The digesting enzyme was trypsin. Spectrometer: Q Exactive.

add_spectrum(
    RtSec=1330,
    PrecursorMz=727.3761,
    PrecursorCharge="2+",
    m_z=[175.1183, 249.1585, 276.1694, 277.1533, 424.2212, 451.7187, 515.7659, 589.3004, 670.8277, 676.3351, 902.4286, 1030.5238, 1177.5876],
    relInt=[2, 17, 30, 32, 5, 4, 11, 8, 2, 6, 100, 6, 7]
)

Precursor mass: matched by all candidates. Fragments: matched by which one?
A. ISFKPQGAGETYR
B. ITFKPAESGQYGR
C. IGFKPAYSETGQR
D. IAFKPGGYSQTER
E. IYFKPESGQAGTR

Selected: E, IYFKPESGQAGTR. Counting the matched b and y ions gives 2 for A, 2 for B, 2 for C, 2 for D and 11 for E.

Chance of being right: 0.99
Fragment matches: 902.4286 -> y_9+; 277.1533 -> b_2+; 276.1694 -> FK internal; 249.1585 -> a_2+; 515.7659 -> y_10++; 589.3004 -> y_6+; 1177.5876 -> y_11+; 1030.5238 -> y_10+; 676.3351 -> y_7+; 424.2212 -> b_3+; 451.7187 -> y_9++; 175.1183 -> y_1+; 670.8277 -> y_12++